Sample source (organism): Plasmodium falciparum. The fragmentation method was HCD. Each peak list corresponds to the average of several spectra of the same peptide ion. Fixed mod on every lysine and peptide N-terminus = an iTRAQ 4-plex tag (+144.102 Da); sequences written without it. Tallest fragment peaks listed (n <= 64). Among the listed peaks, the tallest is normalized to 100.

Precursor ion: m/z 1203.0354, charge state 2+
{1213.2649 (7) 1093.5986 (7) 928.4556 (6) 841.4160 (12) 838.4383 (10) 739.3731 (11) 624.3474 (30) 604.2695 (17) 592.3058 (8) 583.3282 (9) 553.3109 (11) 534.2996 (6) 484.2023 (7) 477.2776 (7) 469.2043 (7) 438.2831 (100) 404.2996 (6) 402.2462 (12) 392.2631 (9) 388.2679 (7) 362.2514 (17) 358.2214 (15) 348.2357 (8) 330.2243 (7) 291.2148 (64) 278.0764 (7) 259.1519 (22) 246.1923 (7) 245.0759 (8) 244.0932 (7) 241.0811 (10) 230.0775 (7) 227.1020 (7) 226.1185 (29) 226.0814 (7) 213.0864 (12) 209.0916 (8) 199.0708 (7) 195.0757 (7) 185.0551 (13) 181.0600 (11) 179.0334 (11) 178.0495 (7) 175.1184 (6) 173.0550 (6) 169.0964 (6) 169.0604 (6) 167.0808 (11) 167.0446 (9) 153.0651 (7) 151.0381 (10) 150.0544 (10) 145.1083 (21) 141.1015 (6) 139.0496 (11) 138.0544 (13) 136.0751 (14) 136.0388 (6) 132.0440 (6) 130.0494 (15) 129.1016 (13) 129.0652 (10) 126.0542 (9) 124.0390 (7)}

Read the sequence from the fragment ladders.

Given a precursor m/z of 1203.0354 and a charge of 2+, the neutral mass equals 2404.056 Da.

Beginning at water plus a proton (19.018), read the y ions from the C-terminus:
y1 291.2148: +272.1970 = K(+144.10)
y2 438.2831: +147.0683 = F
y3 553.3109: +115.0278 = D
y4 624.3474: +71.0365 = A
y5 739.3731: +115.0257 = D
y6 838.4383: +99.0652 = V
Interval from the last y ion to the full peptide (MH+): 1566.63 = an unresolved gap

Take a proton (1.007) as the start and read the b series from the N-terminus:
b1 259.1519: +258.1446 = N with the terminal +144.10
b2 358.2214: +99.0695 = V
b4 583.3282: +225.1068 = a gap (could be P + Q, in either order)
b6 841.4160: +258.0878 = possibly E + E
b7 928.4556: +87.0396 = S

Between the cleavages of b 928.4556 and y 838.4383, by the precursor mass: 639.18 = an unresolved gap

Partial sequence: NV<225.1068><258.0878>S<639.18>VDADFK.

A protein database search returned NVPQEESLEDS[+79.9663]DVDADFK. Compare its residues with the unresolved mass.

225.1068: PQ, 225.111 by calculation
258.0878: EE, 258.085 by calculation
639.18: LEDS[+79.9663]D, 639.179 by calculation
Calculated mass 2404.056 Da; observed 2404.056 Da.

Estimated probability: 90%
Not ruled out: NVPQEES[+79.9663]LEDSDVDADFK (10%)
Peaks accounted for (best match): 145.1083: intact tag; 259.1519: b1; 291.2148: y1; 330.2243: a2; 358.2214: b2; 438.2831: y2; 484.2023: int(PQEE); 553.3109: y3; 583.3282: b4; 624.3474: y4; 739.3731: y5; 838.4383: y6; 841.4160: b6; 928.4556: b7